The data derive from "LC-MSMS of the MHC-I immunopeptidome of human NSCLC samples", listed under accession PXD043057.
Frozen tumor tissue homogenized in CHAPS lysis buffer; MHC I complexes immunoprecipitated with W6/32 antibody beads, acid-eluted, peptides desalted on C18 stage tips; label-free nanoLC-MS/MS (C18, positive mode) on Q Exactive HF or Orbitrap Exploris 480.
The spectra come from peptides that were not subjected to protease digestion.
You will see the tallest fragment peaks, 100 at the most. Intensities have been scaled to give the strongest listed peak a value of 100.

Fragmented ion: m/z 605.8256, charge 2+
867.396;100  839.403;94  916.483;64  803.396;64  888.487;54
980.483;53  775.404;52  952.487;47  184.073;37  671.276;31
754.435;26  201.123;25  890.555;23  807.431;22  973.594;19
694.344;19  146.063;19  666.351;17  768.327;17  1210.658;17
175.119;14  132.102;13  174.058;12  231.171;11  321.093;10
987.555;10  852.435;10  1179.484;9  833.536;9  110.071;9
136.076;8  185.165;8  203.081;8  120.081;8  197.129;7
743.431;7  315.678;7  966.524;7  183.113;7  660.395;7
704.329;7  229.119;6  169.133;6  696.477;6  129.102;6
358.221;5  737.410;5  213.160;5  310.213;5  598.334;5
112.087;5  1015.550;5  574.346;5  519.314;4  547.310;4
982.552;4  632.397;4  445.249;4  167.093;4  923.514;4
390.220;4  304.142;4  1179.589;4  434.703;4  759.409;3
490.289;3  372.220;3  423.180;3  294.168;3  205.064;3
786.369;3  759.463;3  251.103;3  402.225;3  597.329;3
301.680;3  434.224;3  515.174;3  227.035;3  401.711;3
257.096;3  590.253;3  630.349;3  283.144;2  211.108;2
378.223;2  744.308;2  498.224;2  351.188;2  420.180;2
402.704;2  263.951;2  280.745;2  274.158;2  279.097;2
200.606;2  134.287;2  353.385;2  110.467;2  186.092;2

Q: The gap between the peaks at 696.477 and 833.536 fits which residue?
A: The difference is 137.059, which corresponds to histidine (H), residue mass 137.059.

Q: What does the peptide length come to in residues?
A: Length: 10 residues.

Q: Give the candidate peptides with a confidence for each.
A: (+42.01)-MM(+15.99)GHRPVLVL 0.95

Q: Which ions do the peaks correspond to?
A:
immonium H 110.07
immonium R-NH3 112.09
y1+ 132.10
a1+ 146.06
b1+ 174.06
y2-H2O+ 213.16
y2+ 231.17
b2-CH4SO+ 257.10
PVL internal 310.21
b2+ 321.09
GHR internal 351.19
HRPV internal 490.29
M(+15.99)GHR internal 498.22
b4+ 515.17
b5+ 671.28
y6+ 696.48
b6-CH4SO+ 704.33
b6+ 768.33
b7-CH4SO+ 803.40
y7+ 833.54
a7+ 839.40
b7+ 867.40
y8+ 890.56
b8-CH4SO+ 916.48
a8+ 952.49
y9-CH4SO+ 973.59
b8+ 980.48
b9-CH4SO+ 1015.55

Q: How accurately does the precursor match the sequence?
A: Theoretical m/z 605.8254; mass error +0.4 ppm.

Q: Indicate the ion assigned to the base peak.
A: m/z 867.396 corresponds to b7+, i.e. the first 7 residues (MMGHRPV), charge 1+.